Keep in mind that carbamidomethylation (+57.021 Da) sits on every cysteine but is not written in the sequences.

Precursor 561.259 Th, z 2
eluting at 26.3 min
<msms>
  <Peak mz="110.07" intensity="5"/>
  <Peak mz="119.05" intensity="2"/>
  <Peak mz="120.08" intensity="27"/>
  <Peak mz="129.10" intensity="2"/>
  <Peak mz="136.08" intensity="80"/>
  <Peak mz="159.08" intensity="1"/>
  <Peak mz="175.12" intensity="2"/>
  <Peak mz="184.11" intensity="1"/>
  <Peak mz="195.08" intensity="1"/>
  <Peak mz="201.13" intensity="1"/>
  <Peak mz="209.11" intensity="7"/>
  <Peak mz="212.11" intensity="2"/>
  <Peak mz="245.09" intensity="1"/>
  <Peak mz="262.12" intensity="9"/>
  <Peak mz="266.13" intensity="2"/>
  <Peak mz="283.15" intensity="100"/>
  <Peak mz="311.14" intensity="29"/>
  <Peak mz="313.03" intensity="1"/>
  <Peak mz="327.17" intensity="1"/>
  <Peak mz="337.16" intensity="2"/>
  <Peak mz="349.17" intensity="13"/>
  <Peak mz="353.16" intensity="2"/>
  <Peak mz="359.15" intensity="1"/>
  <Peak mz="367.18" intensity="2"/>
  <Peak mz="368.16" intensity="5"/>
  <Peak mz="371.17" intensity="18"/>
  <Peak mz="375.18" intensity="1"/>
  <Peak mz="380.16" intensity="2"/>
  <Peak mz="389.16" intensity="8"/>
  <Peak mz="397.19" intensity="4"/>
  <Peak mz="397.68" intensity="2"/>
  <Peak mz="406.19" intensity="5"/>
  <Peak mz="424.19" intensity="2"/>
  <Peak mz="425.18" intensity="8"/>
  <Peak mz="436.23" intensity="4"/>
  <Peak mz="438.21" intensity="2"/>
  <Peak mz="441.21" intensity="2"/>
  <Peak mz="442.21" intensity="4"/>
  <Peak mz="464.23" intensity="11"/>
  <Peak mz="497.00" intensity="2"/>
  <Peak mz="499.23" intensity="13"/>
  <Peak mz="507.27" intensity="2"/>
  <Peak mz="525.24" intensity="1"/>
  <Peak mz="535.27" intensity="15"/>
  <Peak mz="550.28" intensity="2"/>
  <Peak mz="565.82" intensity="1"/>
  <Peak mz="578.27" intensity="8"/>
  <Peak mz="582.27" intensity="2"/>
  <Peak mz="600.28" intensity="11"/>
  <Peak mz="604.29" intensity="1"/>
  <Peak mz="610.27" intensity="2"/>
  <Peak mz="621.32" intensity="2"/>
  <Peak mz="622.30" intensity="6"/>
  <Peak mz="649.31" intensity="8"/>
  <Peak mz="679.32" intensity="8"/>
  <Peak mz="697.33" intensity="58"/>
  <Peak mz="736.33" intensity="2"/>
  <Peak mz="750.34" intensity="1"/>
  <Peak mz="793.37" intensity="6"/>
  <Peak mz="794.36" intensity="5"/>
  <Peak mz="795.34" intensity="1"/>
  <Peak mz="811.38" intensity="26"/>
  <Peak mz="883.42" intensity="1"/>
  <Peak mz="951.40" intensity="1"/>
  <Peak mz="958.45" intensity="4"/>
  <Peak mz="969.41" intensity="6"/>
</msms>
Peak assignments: y4 (371.17) | y5 +A (442.21) | y6 +G (499.23) | y7 +T (600.28) | y8 +P (697.33) | y8^2+ (349.17) | y9 +N (811.38) | y9^2+ (406.19) | y10 +F (958.45) | b2 +YF (311.14) | b3 +N (425.18) | y4-H2O (353.16) | y7-H2O (582.27) | y8-H2O (679.32) | y9-H2O (793.37) | y9-NH3^2+ (397.68) | a2 (283.15) | a3 (397.19) | int. TG (159.08) | int. NP-CO (184.11) | int. AH (209.11) | int. NP (212.11) | int. FN (262.12) | int. GAH (266.13) | int. PTGA (327.17) | int. GAHA (337.16) | int. TGAH (367.18) | int. PTGAH (464.23) | int. PTGAHA (535.27) | imm. H (110.07) | imm. F (120.08) | imm. Y (136.08)
Proposed peptide: YFNPTGAHASG
Chance of being right: 0.99
Modifications: none
Share of listed intensity explained: 84%
Cleavages seen: 7 of 10
From protein: UDP-glucose 4-epimerase (GALE, Q14376)
Position in protein: 185-195
Precursor neutral mass: 1120.503 Da
Stretches of unproven order: H8-G11

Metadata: Sample organism: Homo sapiens. The data were collected using HCD fragmentation.